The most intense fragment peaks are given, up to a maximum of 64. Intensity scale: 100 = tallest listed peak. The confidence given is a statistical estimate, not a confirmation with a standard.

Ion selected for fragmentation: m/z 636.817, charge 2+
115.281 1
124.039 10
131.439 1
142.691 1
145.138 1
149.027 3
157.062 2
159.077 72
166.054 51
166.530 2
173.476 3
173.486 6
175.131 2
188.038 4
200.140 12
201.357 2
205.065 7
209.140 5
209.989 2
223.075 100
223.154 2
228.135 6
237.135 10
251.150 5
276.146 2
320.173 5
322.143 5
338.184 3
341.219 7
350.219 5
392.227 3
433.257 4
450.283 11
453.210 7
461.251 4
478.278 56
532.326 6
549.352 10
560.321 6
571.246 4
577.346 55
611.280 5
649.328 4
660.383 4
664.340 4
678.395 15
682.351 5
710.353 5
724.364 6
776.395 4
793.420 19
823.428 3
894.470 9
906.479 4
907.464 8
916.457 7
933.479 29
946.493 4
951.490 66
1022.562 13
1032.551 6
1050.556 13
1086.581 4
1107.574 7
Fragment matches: {"y1": 166.054, "y2": 223.075, "y3": 322.143, "b2": 228.135, "b3": 341.219, "b4": 478.278, "b5": 577.346, "b6": 678.395, "b7": 793.420, "b8": 894.470, "b9": 951.490, "b10": 1050.556, "b11": 1107.574, "y2-CH4SO": 159.077, "y2-H2O": 205.065, "b4-NH3": 461.251, "b5-NH3": 560.321, "b6-H2O": 660.383, "b7-NH3": 776.395, "b9-H2O": 933.479, "b10-H2O": 1032.551, "a2": 200.140, "a4": 450.283, "a5": 549.352, "a10": 1022.562, "internal-HV-CO": 209.140, "internal-LH-CO": 223.154, "internal-HV": 237.135, "internal-LH": 251.150, "internal-HVT-H2O": 320.173, "internal-HVT": 338.184, "internal-LHV": 350.219, "internal-HVTD": 453.210}
Proposed peptides:
1. NLLHVTDTGVGM(+15.99) [near certain, 99%]
Molecular formula: C53H89N15O19S
Explained intensity: 84%
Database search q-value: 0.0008
Taxon: Homo sapiens
Measured neutral mass: 1271.619 Da

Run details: Species of origin: Homo sapiens. Experimental condition: run type: fraction series; strain: SK-N-MC expressing HLA-A*02:01; material: cells; health: Ewing sarcoma; treatment: untreated; extract: HLA class I peptides (bb7.2 immunoprecipitation); fraction: 1. The peptides were analyzed without enzymatic digestion. These spectra were measured on Orbitrap Fusion.